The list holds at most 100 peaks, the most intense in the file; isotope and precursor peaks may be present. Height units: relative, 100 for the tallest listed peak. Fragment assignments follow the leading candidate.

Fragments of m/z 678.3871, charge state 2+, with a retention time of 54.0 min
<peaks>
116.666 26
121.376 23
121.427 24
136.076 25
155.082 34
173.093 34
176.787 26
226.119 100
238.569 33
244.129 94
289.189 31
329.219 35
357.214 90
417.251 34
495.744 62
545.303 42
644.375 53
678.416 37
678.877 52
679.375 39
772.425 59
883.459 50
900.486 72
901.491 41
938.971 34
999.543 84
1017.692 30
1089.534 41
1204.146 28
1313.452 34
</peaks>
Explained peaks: 155.08 b2-H2O, 173.09 b2, 226.12 b3-H2O, 244.13 b3, 289.19 y3, 329.22 a4, 357.21 b4, 417.25 y4, 545.30 y5, 644.38 y6, 772.43 y7, 883.46 y8-NH3, 900.49 y8, 901.49 y8 isotope, 999.54 y9
Likeliest peptide: ATALVQQVQQAAK
Chance of being right: 99%
Calculated mass: 1354.7569 Da
Error: +2.1 ppm
Matched intensity: 62%
Bonds covered: 9 of 12
Protein: Zinc finger FYVE domain-containing protein 26 (ZFYVE26, Q68DK2)
Location: 2497-2509
Precursor neutral mass: 1354.760 Da

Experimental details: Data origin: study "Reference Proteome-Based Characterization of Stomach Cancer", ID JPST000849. Origin (species): Homo sapiens. Conditions of this sample: strain: MKN-74; material: cells; health: stomach cancer; fraction: fraction 7. The protease used was trypsin. Spectra were recorded on Q Exactive using HCD fragmentation.